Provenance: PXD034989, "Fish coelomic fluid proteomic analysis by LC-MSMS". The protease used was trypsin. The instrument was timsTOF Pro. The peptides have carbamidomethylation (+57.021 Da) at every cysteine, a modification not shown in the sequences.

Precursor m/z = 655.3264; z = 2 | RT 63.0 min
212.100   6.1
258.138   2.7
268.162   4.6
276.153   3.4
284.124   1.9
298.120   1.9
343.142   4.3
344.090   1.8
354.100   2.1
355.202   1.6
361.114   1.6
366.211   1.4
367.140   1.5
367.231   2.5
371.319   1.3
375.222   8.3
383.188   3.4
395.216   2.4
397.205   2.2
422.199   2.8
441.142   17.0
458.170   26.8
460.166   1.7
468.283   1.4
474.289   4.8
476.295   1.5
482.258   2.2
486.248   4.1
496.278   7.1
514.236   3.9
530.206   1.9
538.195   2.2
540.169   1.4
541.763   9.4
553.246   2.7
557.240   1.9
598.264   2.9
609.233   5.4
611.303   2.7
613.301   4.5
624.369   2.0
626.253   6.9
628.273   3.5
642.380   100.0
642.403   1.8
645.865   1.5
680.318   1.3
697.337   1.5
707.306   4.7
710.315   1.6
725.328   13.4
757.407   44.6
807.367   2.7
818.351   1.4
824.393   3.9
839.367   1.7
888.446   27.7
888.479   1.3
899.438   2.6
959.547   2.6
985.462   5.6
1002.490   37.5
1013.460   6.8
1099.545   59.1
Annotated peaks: 276.15 y2 +EK, 375.22 y3 +V, 474.29 y4 +V, 642.38 y6 +PA, 757.41 y7 +D, 888.45 y8 +M, 1002.49 y9 +N, 1099.55 y10 +P, 422.20 b4, 553.25 b5 +M, 624.37 y6-18, 985.46 y9-17, 541.76 y10-17^2, 818.35 b8-18, 212.10 int PN, 268.16 int PAV, 284.12 int DPA, 343.14 int PNM, 361.11 int NMD, 367.23 int PAVV, 383.19 int DPAV, 458.17 int PNMD, 496.28 int PAVVE, 626.25 int PNMDPA
Match: (-17.03)-QVPNMDPAVVEK
Assignment confidence: secure, 99%
Competing matches: -
Matched intensity: 75%
Bond coverage: 8 of 11
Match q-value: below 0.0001
Protein match: Cytosolic non-specific dipeptidase (cndp1, A0A6P6R0F0)
Stretches of unproven order: Q1-V2, P7-A8, E11-K12